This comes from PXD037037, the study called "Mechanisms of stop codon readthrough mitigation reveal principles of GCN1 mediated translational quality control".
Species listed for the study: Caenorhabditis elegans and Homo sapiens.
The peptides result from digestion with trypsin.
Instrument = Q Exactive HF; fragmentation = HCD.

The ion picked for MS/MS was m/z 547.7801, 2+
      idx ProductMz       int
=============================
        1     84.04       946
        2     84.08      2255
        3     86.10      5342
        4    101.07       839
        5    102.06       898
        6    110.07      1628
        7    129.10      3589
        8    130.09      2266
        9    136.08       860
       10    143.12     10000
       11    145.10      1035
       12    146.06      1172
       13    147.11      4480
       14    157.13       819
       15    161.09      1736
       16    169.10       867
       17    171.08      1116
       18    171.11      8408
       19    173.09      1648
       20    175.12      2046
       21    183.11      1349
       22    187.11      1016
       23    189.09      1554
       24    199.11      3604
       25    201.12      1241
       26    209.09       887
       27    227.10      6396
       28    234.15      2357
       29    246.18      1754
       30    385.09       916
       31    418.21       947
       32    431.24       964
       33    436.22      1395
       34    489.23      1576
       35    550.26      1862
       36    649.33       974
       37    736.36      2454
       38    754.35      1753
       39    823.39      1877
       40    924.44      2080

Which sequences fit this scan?
VATSSVNW(+15.99)SK
Certainty: highly likely

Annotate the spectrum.
- 84.08: immonium K-NH3
- 129.10: y1-H2O+
- 130.09: y1-NH3+
- 143.12: a2+
- 145.10: int. AT-CO
- 147.11: y1+
- 161.09: int. TS-CO
- 169.10: int. SV-H2O
- 171.08: int. TS-H2O
- 171.11: b2+
- 173.09: int. AT
- 187.11: int. SV
- 189.09: int. TS
- 234.15: y2+
- 418.21: y3-H2O+
- 436.22: y3+
- 489.23: y9-H2O++
- 550.26: y4+
- 649.33: y5+
- 736.36: y6+
- 823.39: y7+
- 924.44: y8+